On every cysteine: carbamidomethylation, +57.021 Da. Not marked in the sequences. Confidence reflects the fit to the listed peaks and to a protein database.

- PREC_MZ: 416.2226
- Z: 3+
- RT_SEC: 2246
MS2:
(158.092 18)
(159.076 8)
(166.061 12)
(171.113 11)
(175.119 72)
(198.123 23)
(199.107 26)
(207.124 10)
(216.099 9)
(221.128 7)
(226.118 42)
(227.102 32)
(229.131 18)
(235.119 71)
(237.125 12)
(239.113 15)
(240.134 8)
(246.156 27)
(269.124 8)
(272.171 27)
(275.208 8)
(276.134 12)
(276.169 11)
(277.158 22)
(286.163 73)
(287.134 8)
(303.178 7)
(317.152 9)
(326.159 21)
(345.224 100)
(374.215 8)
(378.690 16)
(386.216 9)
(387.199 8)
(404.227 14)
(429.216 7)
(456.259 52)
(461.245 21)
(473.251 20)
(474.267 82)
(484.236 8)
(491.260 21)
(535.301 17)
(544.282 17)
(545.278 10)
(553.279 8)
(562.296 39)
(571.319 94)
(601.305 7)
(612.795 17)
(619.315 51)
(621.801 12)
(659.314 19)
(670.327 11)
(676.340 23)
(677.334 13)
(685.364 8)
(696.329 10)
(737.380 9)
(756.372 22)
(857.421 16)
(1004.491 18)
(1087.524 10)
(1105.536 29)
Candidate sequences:
* KFQSANPEVAR, 99%
Chemical formula: C54H87N17O17
Theoretical neutral mass: 1245.6466 Da
Precursor mass error: -0.5 ppm
Matched intensity: 63%
Bond coverage: 9 of 10
Protein match: Sulfotransferase family protein (SPO2648, Q5LQ48)
Order not shown by the fragments: K1-F2
Ions assigned:
y1 +R: 175.119
y2 +A: 246.156
y3 +V: 345.224
y4 +E: 474.267
y5 +P: 571.319
y5++: 286.163
y6 +N: 685.364
b2 +KF: 276.169
b3 +Q: 404.227
b4 +S: 491.260
b5 +A: 562.296
b6 +N: 676.340
b7++ +P: 387.199
y1-NH3: 158.092
y2-NH3: 229.131
y4-H2O: 456.259
y5-H2O++: 277.158
b3-H2O: 386.216
b4-H2O: 473.251
b4-H2O++: 237.125
b5-H2O: 544.282
b6-NH3: 659.314
b7-NH3: 756.372
b7-NH3++: 378.690
SA internal: 159.076
VA internal: 171.113
PE-CO internal: 199.107
QS internal: 216.099
PE internal: 227.102
QSA-H2O internal: 269.124
FQ internal: 276.134
QSA internal: 287.134
Likely interfering peptide: VPQPHTFTHGTSAQR/4 at m/z 416.71, with y2 303.178, y3 374.215, y4 461.245, y6 619.315, y8 857.421, y9 1004.491, y10 1105.536

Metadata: Species in the dataset: Alteromonas macleodii and Ruegeria pomeroyi DSS-3. Experimental condition: strain: DSS-3; material: cells; medium: glucose + acetate. Digestion of the proteins employed trypsin. Spectrometer: Orbitrap Fusion.